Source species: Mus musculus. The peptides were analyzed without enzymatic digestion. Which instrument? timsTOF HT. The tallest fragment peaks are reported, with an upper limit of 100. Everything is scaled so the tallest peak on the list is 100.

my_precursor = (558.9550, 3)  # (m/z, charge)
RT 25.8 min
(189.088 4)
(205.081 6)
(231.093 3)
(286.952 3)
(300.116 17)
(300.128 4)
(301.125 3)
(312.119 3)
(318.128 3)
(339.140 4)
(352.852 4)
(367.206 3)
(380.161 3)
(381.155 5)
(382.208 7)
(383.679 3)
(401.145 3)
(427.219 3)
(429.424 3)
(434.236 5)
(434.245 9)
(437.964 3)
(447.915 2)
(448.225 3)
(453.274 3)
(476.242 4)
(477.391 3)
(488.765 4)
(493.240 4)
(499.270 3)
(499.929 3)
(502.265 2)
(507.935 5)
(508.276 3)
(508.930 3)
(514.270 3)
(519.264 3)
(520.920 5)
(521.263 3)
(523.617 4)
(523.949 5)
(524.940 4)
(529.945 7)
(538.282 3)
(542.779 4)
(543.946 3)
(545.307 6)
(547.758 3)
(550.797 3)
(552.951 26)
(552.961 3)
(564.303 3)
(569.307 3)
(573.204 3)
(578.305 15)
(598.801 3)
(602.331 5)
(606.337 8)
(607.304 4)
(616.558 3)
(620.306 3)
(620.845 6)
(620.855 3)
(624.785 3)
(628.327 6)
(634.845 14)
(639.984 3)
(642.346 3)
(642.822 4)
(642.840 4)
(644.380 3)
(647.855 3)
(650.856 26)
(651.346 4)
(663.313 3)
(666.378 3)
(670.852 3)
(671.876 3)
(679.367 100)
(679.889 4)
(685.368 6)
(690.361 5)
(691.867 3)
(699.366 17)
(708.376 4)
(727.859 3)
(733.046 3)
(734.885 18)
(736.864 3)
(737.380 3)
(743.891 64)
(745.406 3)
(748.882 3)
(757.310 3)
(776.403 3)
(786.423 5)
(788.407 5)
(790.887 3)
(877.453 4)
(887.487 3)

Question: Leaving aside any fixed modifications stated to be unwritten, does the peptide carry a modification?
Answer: None to report.

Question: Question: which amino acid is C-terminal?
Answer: It is alanine (A).

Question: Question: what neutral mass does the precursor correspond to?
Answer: (m/z − 1.00728) × 3 = 1673.843 Da.

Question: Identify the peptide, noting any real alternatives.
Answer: STEGPNLVTRCKDALA (very high, 99%)

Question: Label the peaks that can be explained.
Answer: 189.088 (b2), 300.116 (b3-H2O), 318.128 (b3), 382.208 (int(GPNL)), 488.765 (y9^2), 519.264 (b10-H2O^2), 529.945 (y15^3), 545.307 (y10^2), 552.951 (prec-H2O^3), 602.331 (y11^2), 620.306 (y6), 642.346 (y12-NH3^2), 650.856 (y12^2), 670.852 (y13-NH3^2), 679.367 (y13^2), 727.859 (b14-H2O^2), 734.885 (y14-H2O^2), 736.864 (b14^2), 743.891 (y14^2), 776.403 (y7), 877.453 (y8)